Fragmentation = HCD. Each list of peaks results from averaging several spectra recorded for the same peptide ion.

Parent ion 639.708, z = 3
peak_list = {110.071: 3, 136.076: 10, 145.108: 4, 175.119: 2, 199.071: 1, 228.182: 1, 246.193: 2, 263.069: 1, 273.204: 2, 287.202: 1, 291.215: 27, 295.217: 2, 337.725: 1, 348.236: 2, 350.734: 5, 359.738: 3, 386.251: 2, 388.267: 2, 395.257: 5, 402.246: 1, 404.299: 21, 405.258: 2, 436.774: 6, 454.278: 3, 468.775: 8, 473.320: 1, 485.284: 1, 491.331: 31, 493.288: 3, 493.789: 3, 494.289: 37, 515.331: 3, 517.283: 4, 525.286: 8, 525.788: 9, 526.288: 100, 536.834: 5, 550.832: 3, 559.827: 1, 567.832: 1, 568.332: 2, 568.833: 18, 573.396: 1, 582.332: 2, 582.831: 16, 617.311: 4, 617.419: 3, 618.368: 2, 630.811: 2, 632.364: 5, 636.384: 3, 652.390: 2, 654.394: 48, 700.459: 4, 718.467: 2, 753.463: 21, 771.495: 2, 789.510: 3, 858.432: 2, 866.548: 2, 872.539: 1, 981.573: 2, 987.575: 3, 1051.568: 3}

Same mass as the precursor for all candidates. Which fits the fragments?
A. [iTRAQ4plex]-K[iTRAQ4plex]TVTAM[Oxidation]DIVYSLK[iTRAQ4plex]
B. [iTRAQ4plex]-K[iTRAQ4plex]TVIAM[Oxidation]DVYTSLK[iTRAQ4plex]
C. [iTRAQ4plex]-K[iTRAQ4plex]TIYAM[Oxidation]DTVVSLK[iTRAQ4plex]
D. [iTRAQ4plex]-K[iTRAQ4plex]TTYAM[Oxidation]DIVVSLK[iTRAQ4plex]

A
The number of matched b and y ions is 17 for A, 5 for B, 3 for C and 4 for D.

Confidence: confident
Identified fragments: 291.22 is y1 +K[iTRAQ4plex], 404.30 is y2 +L, 491.33 is y3 +S, 654.39 is y4 +Y, 753.46 is y5 +V, 866.55 is y6 +I, 981.57 is y7 +D, 617.42 is b3 +[iTRAQ4plex]-K[iTRAQ4plex]TV, 718.47 is b4 +T, 359.74 is b4++, 789.51 is b5 +A, 395.26 is b5++, 468.78 is b6++ +M[Oxidation], 1051.57 is b7 +D, 526.29 is b7++, 582.83 is b8++ +I, 632.36 is b9++ +V, 273.20 is y1-H2O, 473.32 is y3-H2O, 636.38 is y4-H2O, 700.46 is b4-H2O, 350.73 is b4-H2O++, 771.50 is b5-H2O, 386.25 is b5-H2O++, 872.54 is b6-CH4SO, 987.58 is b7-CH4SO, 517.28 is b7-H2O++, 618.37 is p-CH4SO+++, 263.07 is int M[Oxidation]D, 136.08 is imm. Y, 145.11 is whole tag